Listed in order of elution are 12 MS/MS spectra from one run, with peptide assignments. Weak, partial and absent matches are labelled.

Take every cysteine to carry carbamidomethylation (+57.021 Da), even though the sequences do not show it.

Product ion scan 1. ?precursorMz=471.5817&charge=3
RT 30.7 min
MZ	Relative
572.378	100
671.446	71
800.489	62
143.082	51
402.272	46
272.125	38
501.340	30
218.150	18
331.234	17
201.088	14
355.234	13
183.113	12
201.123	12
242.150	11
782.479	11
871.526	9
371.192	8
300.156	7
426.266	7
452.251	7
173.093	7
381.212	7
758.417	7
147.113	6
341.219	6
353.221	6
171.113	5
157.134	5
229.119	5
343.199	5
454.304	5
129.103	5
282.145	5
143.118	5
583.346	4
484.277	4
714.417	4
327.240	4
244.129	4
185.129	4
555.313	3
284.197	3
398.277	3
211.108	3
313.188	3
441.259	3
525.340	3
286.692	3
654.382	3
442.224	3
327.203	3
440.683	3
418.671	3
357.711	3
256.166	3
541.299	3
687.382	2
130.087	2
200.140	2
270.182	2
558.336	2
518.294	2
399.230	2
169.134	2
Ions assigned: no ion series assigned
Ranking: unidentified
Precursor neutral mass: 1411.723 Da
Some peaks fit a peptide that may have been co-isolated: AAEVAVALAK (2+), giving 143.082 b2; 147.113 y1; 218.150 y2; 272.125 b3; 331.234 y3; 371.192 b4; 402.272 y4; 501.340 y5; 541.299 b6; 572.378 y6; 671.446 y7; 800.489 y8; 871.526 y9

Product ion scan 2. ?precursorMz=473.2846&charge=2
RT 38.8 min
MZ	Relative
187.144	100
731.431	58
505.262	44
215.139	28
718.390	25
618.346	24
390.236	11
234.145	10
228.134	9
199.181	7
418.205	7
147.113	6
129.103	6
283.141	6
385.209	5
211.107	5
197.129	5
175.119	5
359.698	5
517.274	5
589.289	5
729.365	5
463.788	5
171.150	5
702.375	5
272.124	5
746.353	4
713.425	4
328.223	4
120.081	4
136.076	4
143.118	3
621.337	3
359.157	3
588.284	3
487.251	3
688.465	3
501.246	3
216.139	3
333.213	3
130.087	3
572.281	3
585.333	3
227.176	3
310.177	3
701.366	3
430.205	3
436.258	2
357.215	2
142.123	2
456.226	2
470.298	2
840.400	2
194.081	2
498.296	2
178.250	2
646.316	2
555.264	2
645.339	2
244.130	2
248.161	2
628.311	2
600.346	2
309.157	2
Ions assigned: 147.113 y1; 234.145 y2; 333.213 y3; 390.236 y4; 505.262 y5; 618.346 y6; 731.431 y7; 215.139 b2; 328.223 b3; 129.103 y1-18; 130.087 y1-17; 487.251 y5-18; 244.130 y5-18(2+); 713.425 y7-18; 357.215 y7-18(2+); 197.129 b2-18; 187.144 a2; 199.181 IL-28 internal; 227.176 IL internal; 272.124 DGV internal; 359.157 DGVS internal; 385.209 IDGV internal
Ranking:
#1 TILIDGVSK (weak)
#2 TIIIDGVSK (weak)
Precursor neutral mass: 944.555 Da

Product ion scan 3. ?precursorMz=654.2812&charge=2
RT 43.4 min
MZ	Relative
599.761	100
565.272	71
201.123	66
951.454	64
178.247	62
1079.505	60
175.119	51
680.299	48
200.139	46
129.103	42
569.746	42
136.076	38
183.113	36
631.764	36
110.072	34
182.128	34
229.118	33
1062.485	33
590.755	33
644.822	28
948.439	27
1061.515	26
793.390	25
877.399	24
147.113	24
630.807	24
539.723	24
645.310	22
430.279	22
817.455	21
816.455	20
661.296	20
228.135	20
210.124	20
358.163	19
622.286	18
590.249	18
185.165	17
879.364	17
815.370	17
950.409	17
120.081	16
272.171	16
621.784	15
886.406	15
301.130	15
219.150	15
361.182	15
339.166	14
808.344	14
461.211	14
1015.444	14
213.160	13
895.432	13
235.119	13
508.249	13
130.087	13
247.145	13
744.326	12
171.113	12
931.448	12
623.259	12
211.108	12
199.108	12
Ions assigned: 175.119 y1; 461.211 y4; 590.249 y5; 661.296 y6; 879.364 y8; 950.409 y9; 229.118 b2; 358.163 b3; 744.326 y7-64; 815.370 y8-64; 886.406 y9-64; 1015.444 y10-64; 211.108 b2-18; 201.123 a2; 622.286 prec-64(2+)
Ranking:
#1 DIEAAM(+15.99)AEGNDR (very strong)
Calculated monoisotopic mass: 1306.5459 Da | Precursor neutral mass: 1306.548 Da

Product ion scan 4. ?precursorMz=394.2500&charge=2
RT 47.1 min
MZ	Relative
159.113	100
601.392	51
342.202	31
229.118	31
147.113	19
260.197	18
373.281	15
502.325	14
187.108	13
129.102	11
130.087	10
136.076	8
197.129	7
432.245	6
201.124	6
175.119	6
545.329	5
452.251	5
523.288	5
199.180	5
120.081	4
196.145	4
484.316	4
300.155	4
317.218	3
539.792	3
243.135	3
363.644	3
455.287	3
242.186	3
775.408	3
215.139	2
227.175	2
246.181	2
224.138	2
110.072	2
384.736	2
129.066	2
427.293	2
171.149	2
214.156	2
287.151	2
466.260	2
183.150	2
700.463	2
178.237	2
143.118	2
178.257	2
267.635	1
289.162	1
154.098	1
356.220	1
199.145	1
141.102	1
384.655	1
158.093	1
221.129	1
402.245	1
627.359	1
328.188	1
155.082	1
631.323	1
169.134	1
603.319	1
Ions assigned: 147.113 y1; 260.197 y2; 373.281 y3; 502.325 y4; 601.392 y5; 700.463 y6; 187.108 b2; 129.102 y1-18; 130.087 y1-17; 242.186 y2-18; 484.316 y4-18; 159.113 a2; 171.149 VV-28 internal; 199.145 VV internal; 199.180 LL-28 internal; 201.124 VE-28 internal; 215.139 EL-28 internal; 227.175 LL internal; 229.118 VE internal; 243.135 EL internal; 328.188 VVE internal; 342.202 VEL internal; 356.220 ELL internal; 455.287 VELL internal
Ranking:
#1 SVVELLK (very strong)
Calculated monoisotopic mass: 786.4851 Da | Precursor neutral mass: 786.485 Da

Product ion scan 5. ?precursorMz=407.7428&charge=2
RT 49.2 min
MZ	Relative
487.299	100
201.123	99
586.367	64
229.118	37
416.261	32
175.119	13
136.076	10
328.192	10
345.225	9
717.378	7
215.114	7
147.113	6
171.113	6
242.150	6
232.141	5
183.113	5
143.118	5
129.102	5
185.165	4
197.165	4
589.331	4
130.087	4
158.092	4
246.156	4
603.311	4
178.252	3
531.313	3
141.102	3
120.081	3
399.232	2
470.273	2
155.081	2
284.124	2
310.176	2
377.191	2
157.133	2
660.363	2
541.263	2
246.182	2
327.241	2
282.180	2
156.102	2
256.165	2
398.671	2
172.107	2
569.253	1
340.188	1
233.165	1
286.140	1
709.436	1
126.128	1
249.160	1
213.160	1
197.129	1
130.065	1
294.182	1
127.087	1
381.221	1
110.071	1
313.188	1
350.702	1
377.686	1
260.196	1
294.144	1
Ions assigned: 175.119 y1; 232.141 y2; 345.225 y3; 416.261 y4; 487.299 y5; 586.367 y6; 229.118 b2; 158.092 y1-17; 215.114 y2-17; 470.273 y5-17; 310.176 b3-18; 201.123 a2; 399.232 prec-17(2+); 143.118 VA-28 internal; 171.113 VA internal; 185.165 LV-28 internal; 213.160 LV internal; 242.150 VAA internal; 256.165 AAI internal; 313.188 AAIG internal
Ranking:
#1 DLVAAIGR (very strong)
Calculated monoisotopic mass: 813.4709 Da | Precursor neutral mass: 813.471 Da

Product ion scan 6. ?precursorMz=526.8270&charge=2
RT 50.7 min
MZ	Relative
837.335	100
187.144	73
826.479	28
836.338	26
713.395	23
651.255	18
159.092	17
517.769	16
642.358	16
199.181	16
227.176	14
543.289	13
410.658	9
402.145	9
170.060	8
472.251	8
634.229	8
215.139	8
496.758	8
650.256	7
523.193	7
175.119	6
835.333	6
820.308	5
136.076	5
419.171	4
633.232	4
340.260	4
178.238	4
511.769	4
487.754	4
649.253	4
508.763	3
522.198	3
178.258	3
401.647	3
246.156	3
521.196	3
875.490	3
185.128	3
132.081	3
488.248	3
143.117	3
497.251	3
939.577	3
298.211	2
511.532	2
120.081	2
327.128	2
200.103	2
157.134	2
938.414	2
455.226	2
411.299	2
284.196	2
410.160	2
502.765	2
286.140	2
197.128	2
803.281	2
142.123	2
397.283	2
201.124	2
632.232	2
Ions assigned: 175.119 y1; 246.156 y2; 472.251 y4; 543.289 y5; 642.358 y6; 713.395 y7; 826.479 y8; 227.176 b2; 340.260 b3; 411.299 b4; 455.226 y4-17; 199.181 a2; 284.196 LAV internal; 298.211 LLA internal; 397.283 LLAV internal
Ranking:
#1 ILLAVAPEAR (very strong)
Calculated monoisotopic mass: 1051.6390 Da | Precursor neutral mass: 1051.639 Da

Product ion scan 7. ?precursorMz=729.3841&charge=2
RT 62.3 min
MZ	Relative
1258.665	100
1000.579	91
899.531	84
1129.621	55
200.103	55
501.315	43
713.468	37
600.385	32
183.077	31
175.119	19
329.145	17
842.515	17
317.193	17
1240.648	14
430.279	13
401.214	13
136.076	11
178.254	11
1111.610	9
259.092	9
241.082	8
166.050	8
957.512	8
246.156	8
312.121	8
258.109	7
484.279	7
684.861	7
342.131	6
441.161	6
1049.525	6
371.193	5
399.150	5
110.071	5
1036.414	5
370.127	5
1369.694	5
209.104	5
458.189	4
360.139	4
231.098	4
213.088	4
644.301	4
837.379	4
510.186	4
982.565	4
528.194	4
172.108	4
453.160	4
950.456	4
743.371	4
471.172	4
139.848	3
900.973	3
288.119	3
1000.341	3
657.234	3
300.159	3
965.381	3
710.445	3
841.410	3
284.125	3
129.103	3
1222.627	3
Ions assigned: 175.119 y1; 246.156 y2; 317.193 y3; 430.279 y4; 501.315 y5; 600.385 y6; 713.468 y7; 842.515 y8; 899.531 y9; 1000.579 y10; 1129.621 y11; 1258.665 y12; 200.103 b2; 329.145 b3; 458.189 b4; 982.565 y10-18; 1111.610 y11-18; 1240.648 y12-18; 1369.694 y13-17; 684.861 y13-18(2+); 183.077 b2-17; 312.121 b3-17; 441.161 b4-17; 172.108 a2; 213.088 ET-18 internal; 231.098 ET internal; 241.082 EE-18 internal; 258.109 QE internal; 259.092 EE internal; 288.119 ETG internal; 342.131 EET-18 internal; 360.139 EET internal
Ranking:
#1 AQEETGELVALAAR (very strong)
Calculated monoisotopic mass: 1456.7522 Da | Precursor neutral mass: 1456.754 Da

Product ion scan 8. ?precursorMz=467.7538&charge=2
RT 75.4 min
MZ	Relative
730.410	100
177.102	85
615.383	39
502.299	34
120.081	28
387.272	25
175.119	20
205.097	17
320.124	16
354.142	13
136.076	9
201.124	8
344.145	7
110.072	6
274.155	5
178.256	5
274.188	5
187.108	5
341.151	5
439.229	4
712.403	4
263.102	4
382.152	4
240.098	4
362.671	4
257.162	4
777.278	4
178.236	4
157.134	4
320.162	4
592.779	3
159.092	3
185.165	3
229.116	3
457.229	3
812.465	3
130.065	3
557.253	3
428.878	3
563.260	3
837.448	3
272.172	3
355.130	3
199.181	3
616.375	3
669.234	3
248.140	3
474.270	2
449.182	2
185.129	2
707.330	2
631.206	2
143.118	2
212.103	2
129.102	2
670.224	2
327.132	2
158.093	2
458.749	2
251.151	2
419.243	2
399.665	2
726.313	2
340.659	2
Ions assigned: 175.119 y1; 274.188 y2; 387.272 y3; 502.299 y4; 615.383 y5; 730.410 y6; 205.097 b2; 320.124 b3; 158.093 y1-17; 257.162 y2-17; 712.403 y6-18; 177.102 a2; 458.749 prec-18(2+); 201.124 DL-28 internal; 229.116 DL internal; 263.102 FD internal; 344.145 DLD internal; 457.229 DLDL internal; 120.081 F immonium
Ranking:
#1 GFDLDLVR (very strong)
Calculated monoisotopic mass: 933.4920 Da | Precursor neutral mass: 933.493 Da

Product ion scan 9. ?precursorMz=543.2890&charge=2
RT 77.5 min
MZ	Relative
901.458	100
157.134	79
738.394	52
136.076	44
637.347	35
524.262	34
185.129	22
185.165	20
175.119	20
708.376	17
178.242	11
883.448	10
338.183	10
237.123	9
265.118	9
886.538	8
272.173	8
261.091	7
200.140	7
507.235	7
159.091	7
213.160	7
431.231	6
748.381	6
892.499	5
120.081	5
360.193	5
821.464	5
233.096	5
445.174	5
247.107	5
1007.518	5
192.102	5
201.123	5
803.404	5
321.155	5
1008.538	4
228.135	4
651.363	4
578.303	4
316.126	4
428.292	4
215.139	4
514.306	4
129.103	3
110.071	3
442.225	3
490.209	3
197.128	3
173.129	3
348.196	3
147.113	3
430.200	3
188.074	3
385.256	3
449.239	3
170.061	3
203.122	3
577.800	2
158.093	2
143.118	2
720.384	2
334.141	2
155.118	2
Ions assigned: 175.119 y1; 338.183 y2; 524.262 y3; 637.347 y4; 738.394 y5; 901.458 y6; 185.129 b2; 348.196 b3; 449.239 b4; 158.093 y1-17; 321.155 y2-17; 507.235 y3-17; 720.384 y5-18; 883.448 y6-18; 442.225 y6-18(2+); 431.231 b4-18; 157.134 a2; 197.128 TI-18 internal; 215.139 TI internal; 237.123 YT-28 internal; 247.107 YT-18 internal; 265.118 YT internal; 136.076 Y immonium; 159.091 W immonium
Ranking:
#1 AIYTIWYR (strong)
Calculated monoisotopic mass: 1084.5706 Da | Precursor neutral mass: 1084.563 Da
Probably co-isolated: IVMEFDALGHEIPR (3+), giving 213.160 b2; 272.173 y2; 385.256 y3; 651.363 y5; 708.376 y6; 821.464 y7; 892.499 y8

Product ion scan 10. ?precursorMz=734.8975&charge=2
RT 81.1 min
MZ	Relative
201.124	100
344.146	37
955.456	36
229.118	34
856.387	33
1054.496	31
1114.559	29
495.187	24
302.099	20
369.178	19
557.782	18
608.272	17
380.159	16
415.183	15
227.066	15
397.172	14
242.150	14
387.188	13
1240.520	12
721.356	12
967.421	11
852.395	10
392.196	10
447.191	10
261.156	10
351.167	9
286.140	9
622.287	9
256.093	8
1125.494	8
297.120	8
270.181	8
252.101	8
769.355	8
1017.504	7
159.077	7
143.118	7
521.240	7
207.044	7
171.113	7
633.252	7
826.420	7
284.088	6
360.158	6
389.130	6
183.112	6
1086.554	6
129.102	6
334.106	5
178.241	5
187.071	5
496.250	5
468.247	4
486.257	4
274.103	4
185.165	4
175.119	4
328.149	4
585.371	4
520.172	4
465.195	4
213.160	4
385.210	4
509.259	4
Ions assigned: 175.119 y1; 1017.504 y8; 509.259 y8(2+); 1114.559 y9; 557.782 y9(2+); 171.113 b2; 242.150 b3; 143.118 a2
Ranking:
#1 GIALPPETLELCR (strong)
Calculated monoisotopic mass: 1467.7756 Da | Precursor neutral mass: 1467.780 Da
Probably co-isolated: EDGLVVSFTEMNK (2+), giving 261.156 y2; 302.099 b3; 392.196 y3; 415.183 b4; 521.240 y4; 622.287 y5; 769.355 y6; 856.387 y7; 955.456 y8

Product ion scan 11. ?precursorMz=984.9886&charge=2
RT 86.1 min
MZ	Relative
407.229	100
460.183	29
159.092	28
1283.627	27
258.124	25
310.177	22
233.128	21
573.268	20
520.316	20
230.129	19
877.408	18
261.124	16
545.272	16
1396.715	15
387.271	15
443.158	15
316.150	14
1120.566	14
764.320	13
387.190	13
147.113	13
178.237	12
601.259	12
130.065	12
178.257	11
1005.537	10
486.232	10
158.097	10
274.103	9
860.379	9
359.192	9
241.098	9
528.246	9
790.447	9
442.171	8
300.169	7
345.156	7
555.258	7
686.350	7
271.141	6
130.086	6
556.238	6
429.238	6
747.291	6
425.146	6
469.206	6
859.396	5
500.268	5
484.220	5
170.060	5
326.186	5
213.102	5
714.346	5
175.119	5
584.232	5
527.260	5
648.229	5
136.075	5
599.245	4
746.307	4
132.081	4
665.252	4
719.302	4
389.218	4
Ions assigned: 147.113 y1; 310.177 y2; 407.229 y3; 520.316 y4; 790.447 y7; 1005.537 y9; 1120.566 y10; 1283.627 y11; 1396.715 y12; 258.124 b2; 345.156 b3; 460.183 b4; 573.268 b5; 686.350 b6; 130.086 y1-17; 389.218 y3-18; 442.171 b4-18; 555.258 b5-18; 230.129 a2; 545.272 a5; 233.128 PY-28 internal; 261.124 PY internal; 271.141 GNV internal; 274.103 ASD internal; 316.150 SDI internal; 387.190 ASDI internal; 429.238 SDII internal; 136.075 Y immonium; 159.092 W immonium
Ranking:
#1 WASDIIYDSQGNVIPYK (very strong)
Calculated monoisotopic mass: 1967.9629 Da | Precursor neutral mass: 1967.963 Da

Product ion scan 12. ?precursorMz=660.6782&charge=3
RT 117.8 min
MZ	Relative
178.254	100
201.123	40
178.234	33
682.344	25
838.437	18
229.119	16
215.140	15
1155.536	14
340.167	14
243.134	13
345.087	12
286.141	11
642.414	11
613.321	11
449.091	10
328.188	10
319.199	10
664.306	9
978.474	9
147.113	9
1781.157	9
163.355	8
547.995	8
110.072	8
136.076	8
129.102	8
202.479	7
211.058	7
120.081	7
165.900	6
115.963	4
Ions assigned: 147.113 y1; 319.199 y3; 682.344 y6; 838.437 y8; 229.119 b2; 286.141 b3; 613.321 b6; 129.102 y1-18; 201.123 a2; 328.188 VDI internal; 120.081 F immonium
Ranking:
#1 DLGVDIVIESTGVFTDATK (strong)
Calculated monoisotopic mass: 1979.0099 Da | Precursor neutral mass: 1979.013 Da

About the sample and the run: Sampled organism(s): Moorella thermoacetica ATCC 39073. The sample: strain: ATCC 39073. Digestion of the proteins employed trypsin. Fragment spectra were generated by HCD and measured on Orbitrap Fusion Lumos.